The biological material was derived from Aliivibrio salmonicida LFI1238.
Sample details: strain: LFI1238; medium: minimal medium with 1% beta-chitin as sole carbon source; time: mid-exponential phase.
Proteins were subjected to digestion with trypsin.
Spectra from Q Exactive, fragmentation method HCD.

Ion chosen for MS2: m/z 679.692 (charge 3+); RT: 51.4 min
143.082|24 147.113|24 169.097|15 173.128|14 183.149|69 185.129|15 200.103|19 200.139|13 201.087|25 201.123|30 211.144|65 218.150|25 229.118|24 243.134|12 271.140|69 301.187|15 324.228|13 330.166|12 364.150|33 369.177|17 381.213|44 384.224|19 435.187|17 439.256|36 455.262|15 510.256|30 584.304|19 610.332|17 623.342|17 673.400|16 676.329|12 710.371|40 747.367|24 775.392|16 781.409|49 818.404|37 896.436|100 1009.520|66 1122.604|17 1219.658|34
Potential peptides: {"AAQIAEYAPLIDASIEYAK": "very high"}
Mods: none | Matched intensity: 92% | Bonds covered: 17 of 18 | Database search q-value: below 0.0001 | Source protein: Transaldolase (tal, B6ERE2) | Protein's organism: Aliivibrio salmonicida | Precursor neutral mass: 2036.054 Da | Stretches of unproven order: none
Assignments:
* 896.436 = y8
* 271.140 = b3
* 183.149 = int. PL-CO
* 1009.520 = y9
* 211.144 = int. PL
* 781.409 = y7
* 381.213 = y3
* 710.371 = y6
* 818.404 = b8
* 439.256 = int. PLID
* 1219.658 = y11
* 364.150 = int. AEY
* 201.123 = y2-NH3
* 510.256 = y4
* 218.150 = y2
* 201.087 = int. AE
* 143.082 = b2
* 147.113 = y1
* 229.118 = int. ID
* 747.367 = b7
* 584.304 = b6
* 200.103 = int. AQ
* 384.224 = b4
* 623.342 = y5
* 435.187 = int. AEYA
* 1122.604 = y10
* 610.332 = y11^2
* 169.097 = int. AP
* 455.262 = b5
* 185.129 = int. IA
* 200.139 = y2-H2O
* 324.228 = int. PLI
* 330.166 = int. SIE
* 243.134 = int. IE